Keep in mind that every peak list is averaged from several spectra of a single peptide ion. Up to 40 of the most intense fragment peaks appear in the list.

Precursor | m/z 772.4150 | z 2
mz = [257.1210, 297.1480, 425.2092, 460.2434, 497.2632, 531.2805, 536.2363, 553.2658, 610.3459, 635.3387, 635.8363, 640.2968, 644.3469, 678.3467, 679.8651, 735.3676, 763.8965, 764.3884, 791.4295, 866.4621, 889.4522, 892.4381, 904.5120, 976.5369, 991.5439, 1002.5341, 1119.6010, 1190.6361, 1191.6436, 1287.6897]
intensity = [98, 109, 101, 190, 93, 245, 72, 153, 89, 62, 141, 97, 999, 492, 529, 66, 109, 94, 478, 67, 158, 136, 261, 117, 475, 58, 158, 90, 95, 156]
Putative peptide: ANAPAQSLLFAGVER [0.99]
Modified residues: none; Elemental formula: C68H110N20O21; Calculated monoisotopic mass: 1542.8154 Da; Bonds covered: 10 of 14
Peak annotations: {"644.35": "y12²⁺", "679.87": "y13²⁺", "678.35": "y6", "791.43": "y7", "991.54": "y9", "904.51": "y8", "531.28": "y5", "460.24": "y4", "1119.60": "y10", "1287.69": "y12", "553.27": "b6", "635.84": "y12-NH3²⁺", "763.90": "precursor-NH3²⁺", "297.15": "int. PAQ", "425.21": "b5", "257.12": "b3", "640.30": "b7", "1191.64": "y11 iso1", "764.39": "precursor-NH3²⁺ iso1", "497.26": "int. PAQSL", "1190.64": "y11", "610.35": "int. PAQSLL", "536.24": "b6-NH3", "866.46": "b9", "735.37": "b8-H2O", "635.34": "y12-H2O²⁺"}

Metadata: The sample is from Zea mays. Ion dissociation was performed by CID.